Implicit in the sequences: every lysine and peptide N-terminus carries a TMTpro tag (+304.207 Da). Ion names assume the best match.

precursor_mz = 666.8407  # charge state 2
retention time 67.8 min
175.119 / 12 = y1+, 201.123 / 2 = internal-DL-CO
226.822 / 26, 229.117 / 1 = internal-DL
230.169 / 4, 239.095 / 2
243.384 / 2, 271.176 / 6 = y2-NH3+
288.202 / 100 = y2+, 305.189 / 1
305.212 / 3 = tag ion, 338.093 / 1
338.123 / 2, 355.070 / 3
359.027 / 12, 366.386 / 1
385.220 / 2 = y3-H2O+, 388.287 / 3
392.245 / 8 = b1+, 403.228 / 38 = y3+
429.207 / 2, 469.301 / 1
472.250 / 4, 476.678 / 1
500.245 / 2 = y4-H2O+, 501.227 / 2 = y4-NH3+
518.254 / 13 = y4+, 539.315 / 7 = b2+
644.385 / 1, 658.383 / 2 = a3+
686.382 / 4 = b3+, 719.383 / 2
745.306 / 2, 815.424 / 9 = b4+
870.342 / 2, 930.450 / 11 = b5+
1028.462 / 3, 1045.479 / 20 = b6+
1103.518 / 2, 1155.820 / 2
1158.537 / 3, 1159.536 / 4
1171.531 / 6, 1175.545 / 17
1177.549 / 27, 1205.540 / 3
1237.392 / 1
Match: SFFEN[+0.9840]DLR
How sure: 99%
PTMs: deamidation on N5; Molecular formula: C54[13C]7H90N12[15N]2O19; Error: -1.0 ppm; Share of listed intensity explained: 63%; Backbone bonds with an ion: 7 of 7; Precursor neutral mass: 1331.667 Da

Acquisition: The protein sample was treated with trypsin for digestion. Analysis was carried out on Orbitrap Fusion Lumos.